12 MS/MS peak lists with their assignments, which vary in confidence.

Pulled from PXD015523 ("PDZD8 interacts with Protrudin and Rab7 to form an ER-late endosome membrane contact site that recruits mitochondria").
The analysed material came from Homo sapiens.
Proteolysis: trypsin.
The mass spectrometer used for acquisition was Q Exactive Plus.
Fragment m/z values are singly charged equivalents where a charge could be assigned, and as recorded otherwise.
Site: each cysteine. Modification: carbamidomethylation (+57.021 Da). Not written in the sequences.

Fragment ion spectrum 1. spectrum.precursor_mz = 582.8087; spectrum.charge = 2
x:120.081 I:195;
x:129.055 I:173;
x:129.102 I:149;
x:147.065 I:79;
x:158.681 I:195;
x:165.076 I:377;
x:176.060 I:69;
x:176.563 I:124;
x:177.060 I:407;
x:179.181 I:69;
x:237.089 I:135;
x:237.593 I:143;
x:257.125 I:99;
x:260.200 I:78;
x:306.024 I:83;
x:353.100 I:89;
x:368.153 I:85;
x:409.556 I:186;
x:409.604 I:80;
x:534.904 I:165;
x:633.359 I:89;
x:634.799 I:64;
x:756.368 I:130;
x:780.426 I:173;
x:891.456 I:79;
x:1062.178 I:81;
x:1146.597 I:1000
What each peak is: y2 +LK at 260.20; y5 +EIM at 633.36; y6 +F at 780.43; b3 +QGA at 257.13; y1-H2O at 129.10; y7-NH3 at 891.46; b4-NH3 at 368.15; b7-H2O at 756.37; immonium F at 120.08
Top hit: QGAQFEIMLK
Confidence: 90%

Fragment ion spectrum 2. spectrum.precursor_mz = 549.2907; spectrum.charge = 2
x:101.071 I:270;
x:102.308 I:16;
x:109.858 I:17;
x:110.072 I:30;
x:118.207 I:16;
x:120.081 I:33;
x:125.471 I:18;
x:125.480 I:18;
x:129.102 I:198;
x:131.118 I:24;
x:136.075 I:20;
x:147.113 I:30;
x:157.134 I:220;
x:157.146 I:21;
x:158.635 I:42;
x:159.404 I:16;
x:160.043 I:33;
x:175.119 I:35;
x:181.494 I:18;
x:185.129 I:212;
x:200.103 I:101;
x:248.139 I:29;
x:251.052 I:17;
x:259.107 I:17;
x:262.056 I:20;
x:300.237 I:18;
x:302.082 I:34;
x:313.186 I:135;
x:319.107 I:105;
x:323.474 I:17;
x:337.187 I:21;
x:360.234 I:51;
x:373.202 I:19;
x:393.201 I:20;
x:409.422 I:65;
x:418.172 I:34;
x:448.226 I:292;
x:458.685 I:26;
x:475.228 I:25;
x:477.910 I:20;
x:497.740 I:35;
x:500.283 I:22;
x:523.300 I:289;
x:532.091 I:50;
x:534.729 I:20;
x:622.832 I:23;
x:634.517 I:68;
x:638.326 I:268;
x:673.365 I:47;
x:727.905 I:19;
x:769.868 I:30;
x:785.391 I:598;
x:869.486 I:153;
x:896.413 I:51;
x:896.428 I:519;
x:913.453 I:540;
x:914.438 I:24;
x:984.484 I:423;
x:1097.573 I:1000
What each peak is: y1 +K at 147.11; y3 +GR at 360.23; y4 +Y at 523.30; y5 +D at 638.33; y6 +F at 785.39; y6++ at 393.20; y7 +Q at 913.45; y8 +A at 984.48; b2 +LA at 185.13; b3 +Q at 313.19; y1-H2O at 129.10; y7-NH3 at 896.43; y7-H2O++ at 448.23; a2 at 157.13; precursor at 1097.57; internal AQ at 200.10; immonium Q at 101.07; immonium F at 120.08; immonium Y at 136.08
Top hit: LAQFDYGRK
Confidence: 99%

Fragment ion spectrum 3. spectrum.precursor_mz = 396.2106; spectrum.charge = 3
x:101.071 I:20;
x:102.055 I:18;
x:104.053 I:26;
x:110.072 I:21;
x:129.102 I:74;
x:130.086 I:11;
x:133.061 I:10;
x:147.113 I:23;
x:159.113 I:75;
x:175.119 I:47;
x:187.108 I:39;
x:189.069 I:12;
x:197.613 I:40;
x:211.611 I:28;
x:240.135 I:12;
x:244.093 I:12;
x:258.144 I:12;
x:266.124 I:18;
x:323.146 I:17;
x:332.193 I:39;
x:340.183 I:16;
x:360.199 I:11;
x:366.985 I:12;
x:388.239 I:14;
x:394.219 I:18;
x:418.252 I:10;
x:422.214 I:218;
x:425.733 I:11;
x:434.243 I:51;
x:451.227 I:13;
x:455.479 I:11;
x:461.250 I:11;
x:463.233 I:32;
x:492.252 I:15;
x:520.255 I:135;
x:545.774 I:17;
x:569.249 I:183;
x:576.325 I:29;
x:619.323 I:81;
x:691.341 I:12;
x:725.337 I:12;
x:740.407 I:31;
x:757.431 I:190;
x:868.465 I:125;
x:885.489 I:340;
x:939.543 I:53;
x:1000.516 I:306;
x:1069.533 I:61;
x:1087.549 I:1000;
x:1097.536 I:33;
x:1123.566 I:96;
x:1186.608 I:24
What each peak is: y1 +R at 175.12; y3 +SR at 418.25; y6 +PLE at 757.43; y7 +Q at 885.49; y8 +D at 1000.52; y9 +S at 1087.55; b2 +VS at 187.11; y6-NH3 at 740.41; y7-NH3 at 868.47; y7-H2O++ at 434.24; y8-NH3++ at 492.25; y9-H2O at 1069.53; a2 at 159.11; internal DQ at 244.09; immonium Q at 101.07; immonium E at 102.06
Top hit: VSDQPLESRR
Confidence: 99%

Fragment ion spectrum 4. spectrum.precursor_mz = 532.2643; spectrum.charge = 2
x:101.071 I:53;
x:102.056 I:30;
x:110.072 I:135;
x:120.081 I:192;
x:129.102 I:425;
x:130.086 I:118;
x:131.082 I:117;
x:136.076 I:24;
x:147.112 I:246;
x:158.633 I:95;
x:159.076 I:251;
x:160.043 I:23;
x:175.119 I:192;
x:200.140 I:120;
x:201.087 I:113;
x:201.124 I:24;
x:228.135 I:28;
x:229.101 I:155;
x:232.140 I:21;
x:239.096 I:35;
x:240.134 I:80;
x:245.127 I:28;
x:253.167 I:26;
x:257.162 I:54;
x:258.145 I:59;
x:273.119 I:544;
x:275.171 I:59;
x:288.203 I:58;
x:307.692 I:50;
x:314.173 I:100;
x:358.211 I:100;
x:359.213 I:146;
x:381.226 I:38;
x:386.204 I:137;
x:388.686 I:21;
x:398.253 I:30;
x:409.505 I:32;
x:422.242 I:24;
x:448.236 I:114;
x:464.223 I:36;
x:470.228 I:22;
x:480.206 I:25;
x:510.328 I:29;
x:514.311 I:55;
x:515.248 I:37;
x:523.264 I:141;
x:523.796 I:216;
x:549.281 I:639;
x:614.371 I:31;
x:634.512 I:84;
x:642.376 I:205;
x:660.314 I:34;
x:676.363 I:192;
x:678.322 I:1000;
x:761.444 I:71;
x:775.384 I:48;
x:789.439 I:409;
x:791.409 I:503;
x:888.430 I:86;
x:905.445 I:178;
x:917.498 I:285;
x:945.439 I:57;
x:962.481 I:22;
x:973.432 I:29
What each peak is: y1 +R at 175.12; y2 +L at 288.20; y3 +C at 448.24; y4 +T at 549.28; y5 +E at 678.32; y6 +L at 791.41; y7 +N at 905.45; y8 +G at 962.48; b2 +TG at 159.08; b3 +N at 273.12; b4 +L at 386.20; b5 +E at 515.25; y5-H2O at 660.31; y7-NH3 at 888.43; y8-NH3 at 945.44; a2 at 131.08; a3 at 245.13; a4 at 358.21; precursor-H2O++ at 523.26; internal NL-CO at 200.14; internal NL at 228.14; immonium E at 102.06
Top hit: TGNLETCLR
Confidence: 99%

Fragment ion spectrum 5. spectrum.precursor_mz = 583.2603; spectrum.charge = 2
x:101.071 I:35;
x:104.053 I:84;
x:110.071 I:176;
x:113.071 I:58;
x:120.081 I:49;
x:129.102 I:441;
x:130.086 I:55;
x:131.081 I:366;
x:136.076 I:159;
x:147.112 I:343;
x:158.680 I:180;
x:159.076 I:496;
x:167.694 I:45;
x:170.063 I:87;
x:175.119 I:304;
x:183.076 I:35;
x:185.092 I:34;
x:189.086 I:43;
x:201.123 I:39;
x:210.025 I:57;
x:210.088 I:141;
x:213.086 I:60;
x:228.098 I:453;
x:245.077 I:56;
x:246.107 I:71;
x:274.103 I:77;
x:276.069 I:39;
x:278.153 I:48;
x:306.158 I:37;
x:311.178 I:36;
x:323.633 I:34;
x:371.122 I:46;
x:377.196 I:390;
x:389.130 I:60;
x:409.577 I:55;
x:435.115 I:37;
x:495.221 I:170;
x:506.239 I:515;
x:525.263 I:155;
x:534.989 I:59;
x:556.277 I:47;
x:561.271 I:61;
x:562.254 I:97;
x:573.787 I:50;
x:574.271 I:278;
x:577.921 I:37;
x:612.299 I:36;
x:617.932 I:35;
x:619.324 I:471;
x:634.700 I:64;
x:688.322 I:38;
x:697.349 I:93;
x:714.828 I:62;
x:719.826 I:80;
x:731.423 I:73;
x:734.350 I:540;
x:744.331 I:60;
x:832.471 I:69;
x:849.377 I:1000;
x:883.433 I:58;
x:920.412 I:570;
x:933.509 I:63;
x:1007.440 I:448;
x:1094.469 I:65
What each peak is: y1 +R at 175.12; y2 +M at 306.16; y3 +A at 377.20; y4 +E at 506.24; y5 +I at 619.32; y6 +D at 734.35; y7 +D at 849.38; y8 +A at 920.41; y9 +S at 1007.44; y10 +S at 1094.47; b2 +AS at 159.08; b3 +S at 246.11; y9-H2O++ at 495.22; b3-H2O at 228.10; a2 at 131.08; internal SAD at 274.10; internal SADD at 389.13; immonium M at 104.05
Top hit: ASSADDIEAMR
Confidence: 99%

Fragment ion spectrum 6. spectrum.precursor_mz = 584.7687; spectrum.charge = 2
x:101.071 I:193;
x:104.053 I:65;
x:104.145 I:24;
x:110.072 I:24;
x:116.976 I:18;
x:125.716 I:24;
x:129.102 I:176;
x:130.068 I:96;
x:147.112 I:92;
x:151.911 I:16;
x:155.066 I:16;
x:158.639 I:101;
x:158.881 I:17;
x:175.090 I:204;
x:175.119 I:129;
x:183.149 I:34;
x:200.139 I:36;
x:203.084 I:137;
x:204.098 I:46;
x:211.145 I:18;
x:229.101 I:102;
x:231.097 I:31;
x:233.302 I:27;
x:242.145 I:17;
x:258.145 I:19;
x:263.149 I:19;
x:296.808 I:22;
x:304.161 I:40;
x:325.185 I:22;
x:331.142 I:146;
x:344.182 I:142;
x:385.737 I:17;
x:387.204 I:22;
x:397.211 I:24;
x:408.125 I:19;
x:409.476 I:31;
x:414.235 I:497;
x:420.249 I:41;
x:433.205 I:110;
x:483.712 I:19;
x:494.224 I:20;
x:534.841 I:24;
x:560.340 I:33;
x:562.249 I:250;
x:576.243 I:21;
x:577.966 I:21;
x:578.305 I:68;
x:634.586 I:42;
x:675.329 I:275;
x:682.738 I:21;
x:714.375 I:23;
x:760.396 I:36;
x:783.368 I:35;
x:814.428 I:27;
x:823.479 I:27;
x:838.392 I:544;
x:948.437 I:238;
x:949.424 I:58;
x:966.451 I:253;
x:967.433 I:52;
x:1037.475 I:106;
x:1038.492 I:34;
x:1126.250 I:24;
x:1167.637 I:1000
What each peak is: y1 +R at 175.12; y2 +E at 304.16; y3 +E at 433.21; y4 +E at 562.25; y5 +L at 675.33; y6 +Y at 838.39; y7 +Q at 966.45; b2 +MA at 203.08; b3 +Q at 331.14; y7-H2O at 948.44; y7-NH3 at 949.42; a2 at 175.09; immonium Q at 101.07; immonium M at 104.05
Top hit: MAQYLEEER
Confidence: 99%

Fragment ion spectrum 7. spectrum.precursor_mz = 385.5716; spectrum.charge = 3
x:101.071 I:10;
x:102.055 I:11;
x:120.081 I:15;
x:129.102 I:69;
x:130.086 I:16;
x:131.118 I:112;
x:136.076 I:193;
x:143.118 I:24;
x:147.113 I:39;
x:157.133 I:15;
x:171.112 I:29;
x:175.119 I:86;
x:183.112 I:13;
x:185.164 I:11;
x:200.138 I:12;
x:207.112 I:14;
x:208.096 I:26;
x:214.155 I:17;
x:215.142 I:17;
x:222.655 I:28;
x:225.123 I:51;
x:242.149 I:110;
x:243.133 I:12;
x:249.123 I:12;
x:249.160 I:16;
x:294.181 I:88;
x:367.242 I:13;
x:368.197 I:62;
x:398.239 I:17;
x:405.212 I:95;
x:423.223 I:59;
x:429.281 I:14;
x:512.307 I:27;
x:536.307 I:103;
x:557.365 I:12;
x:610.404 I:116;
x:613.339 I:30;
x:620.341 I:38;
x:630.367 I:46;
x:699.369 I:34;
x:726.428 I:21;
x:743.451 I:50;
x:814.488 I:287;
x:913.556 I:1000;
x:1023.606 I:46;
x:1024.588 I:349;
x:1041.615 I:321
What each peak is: y1 +R at 175.12; y3++ +LR at 222.66; y5 +GE at 630.37; y6 +L at 743.45; y7 +A at 814.49; y8 +V at 913.56; y9 +Q at 1041.62; b2 +LQ at 242.15; y5-NH3 at 613.34; y6-NH3 at 726.43; y9-H2O at 1023.61; y9-NH3 at 1024.59; y9-H2O++ at 512.31; b2-NH3 at 225.12; a2 at 214.16; internal VA-CO at 143.12; internal VA at 171.11; internal EL at 243.13; immonium Q at 101.07; immonium E at 102.06
Top hit: LQVALGELRR
Confidence: 99%

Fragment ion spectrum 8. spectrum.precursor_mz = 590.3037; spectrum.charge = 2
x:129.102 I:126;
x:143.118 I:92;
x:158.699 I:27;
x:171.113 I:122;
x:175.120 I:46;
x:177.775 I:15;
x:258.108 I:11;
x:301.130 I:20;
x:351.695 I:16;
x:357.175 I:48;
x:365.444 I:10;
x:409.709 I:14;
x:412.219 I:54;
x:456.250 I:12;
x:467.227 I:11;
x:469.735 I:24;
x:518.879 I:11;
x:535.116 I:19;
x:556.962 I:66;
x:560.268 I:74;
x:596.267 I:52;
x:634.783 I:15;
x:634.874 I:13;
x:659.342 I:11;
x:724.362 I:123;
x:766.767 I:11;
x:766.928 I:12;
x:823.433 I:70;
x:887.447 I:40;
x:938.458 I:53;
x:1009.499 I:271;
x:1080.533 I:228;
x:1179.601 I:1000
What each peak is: y1 +R at 175.12; y3 +YE at 467.23; y4 +E at 596.27; y5 +K at 724.36; y6 +V at 823.43; y6++ at 412.22; y7 +D at 938.46; y7++ at 469.74; y8 +A at 1009.50; y9 +A at 1080.53; b2 +VA at 171.11; b4 +AD at 357.18; b5 +V at 456.25; a2 at 143.12; precursor at 1179.60; internal AAD at 258.11
Top hit: VAADVKEYER
Confidence: 99%

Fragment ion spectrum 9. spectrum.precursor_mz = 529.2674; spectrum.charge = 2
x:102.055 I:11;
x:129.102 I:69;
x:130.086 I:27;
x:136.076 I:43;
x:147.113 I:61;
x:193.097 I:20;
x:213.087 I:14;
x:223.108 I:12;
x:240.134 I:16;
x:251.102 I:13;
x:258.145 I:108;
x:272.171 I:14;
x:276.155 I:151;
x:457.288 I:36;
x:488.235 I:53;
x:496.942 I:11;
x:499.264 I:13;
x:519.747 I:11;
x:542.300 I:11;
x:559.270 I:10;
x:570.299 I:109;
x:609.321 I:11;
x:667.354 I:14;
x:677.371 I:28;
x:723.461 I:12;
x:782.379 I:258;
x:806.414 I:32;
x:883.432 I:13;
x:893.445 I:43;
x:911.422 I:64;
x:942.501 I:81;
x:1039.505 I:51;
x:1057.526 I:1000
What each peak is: y1 +K at 147.11; y2 +E at 276.16; y4 +PD at 488.24; y5 +A at 559.27; y8 +RNL at 942.50; b4 at 499.26; b5 +A at 570.30; b6 +P at 667.35; b7 +D at 782.38; b8 +E at 911.42; y1-H2O at 129.10; y1-NH3 at 130.09; y2-H2O at 258.15; a8 at 883.43; precursor at 1057.53; immonium E at 102.06
Top hit: DRNLAPDEK
Confidence: 99%

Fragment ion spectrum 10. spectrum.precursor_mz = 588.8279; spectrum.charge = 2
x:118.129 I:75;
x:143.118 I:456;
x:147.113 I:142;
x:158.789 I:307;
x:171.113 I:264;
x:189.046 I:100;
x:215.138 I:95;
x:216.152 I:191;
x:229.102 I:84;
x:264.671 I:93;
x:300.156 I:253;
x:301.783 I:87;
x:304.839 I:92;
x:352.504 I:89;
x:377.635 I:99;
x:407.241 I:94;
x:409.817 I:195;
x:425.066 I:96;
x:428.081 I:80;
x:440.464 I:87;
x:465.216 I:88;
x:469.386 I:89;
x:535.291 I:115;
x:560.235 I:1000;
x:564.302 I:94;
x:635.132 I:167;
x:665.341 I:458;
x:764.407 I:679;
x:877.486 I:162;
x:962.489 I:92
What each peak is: y1 +K at 147.11; y6 at 564.30; y7 +T at 665.34; y8 +V at 764.41; y9 +I at 877.49; b2 +AV at 171.11; b3 +E at 300.16; a2 at 143.12
Top hit: AVEIVTSTSAAK
Confidence: 99%

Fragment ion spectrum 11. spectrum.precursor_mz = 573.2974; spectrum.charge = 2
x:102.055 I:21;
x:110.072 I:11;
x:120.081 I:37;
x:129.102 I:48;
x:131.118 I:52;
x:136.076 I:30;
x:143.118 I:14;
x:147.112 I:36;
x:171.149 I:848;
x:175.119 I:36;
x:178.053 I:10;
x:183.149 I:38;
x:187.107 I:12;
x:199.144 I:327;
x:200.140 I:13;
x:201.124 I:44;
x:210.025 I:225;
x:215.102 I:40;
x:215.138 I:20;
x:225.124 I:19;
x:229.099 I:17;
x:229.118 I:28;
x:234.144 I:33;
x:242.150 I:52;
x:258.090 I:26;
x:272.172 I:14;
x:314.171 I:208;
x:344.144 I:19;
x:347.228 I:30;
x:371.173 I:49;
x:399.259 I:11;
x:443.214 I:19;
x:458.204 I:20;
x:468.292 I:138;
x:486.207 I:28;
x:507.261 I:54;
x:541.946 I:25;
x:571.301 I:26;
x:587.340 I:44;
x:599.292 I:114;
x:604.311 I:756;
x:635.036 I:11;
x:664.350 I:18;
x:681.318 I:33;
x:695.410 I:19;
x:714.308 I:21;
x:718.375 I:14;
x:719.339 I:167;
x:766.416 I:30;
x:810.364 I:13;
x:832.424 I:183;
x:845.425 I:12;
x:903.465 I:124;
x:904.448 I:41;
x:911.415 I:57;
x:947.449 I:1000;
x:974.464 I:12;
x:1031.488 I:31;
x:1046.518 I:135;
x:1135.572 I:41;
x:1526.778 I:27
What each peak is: y1 +K at 147.11; y2 +S at 234.14; y3 +L at 347.23; y4 +C at 507.26; y5 +P at 604.31; y6 +D at 719.34; y7 +L at 832.42; y8 +D at 947.45; y9 +V at 1046.52; b2 +VV at 199.14; b3 +D at 314.17; y1-H2O at 129.10; a2 at 171.15; internal VD-CO at 187.11; internal LS at 201.12; internal VD at 215.10; internal DL at 229.12; internal PC at 258.09; internal DLD at 344.14; internal PCL at 371.17; internal VDLD at 443.21; internal PCLS at 458.20
Top hit: VVDLDPCLSK
Confidence: 99%

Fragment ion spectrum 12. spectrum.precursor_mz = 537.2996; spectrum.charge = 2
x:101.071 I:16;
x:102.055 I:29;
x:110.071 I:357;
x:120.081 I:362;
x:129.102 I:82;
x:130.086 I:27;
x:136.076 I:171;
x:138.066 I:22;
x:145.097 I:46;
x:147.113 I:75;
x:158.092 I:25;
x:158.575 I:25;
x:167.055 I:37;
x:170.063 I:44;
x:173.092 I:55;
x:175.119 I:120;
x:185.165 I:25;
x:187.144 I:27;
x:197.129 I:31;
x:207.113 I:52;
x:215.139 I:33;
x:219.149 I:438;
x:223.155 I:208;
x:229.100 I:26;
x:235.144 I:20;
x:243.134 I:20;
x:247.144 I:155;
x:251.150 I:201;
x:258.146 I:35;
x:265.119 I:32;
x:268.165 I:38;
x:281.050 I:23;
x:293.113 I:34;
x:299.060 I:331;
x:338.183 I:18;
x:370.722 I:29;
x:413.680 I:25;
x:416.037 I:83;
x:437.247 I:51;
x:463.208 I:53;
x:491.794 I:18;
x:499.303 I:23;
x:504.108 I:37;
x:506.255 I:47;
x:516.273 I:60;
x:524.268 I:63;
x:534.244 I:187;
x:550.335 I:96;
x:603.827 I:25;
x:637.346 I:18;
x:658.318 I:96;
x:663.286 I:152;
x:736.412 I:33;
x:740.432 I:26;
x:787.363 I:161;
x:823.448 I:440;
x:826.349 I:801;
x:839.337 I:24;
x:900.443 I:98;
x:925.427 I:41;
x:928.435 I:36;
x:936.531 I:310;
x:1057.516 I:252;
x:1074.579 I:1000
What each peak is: y1 +R at 175.12; y4 +FMA at 524.27; y5 +L at 637.35; y6 +V at 736.41; y7 +S at 823.45; b2 +LH at 251.15; b3 +S at 338.18; b4 +V at 437.25; b5 +L at 550.34; y1-NH3 at 158.09; y4-H2O at 506.26; a2 at 223.16; immonium H at 110.07; immonium F at 120.08
Top hit: LHSVLFMAR
Confidence: 55%
Also possible: HLSVLFMAR, 40%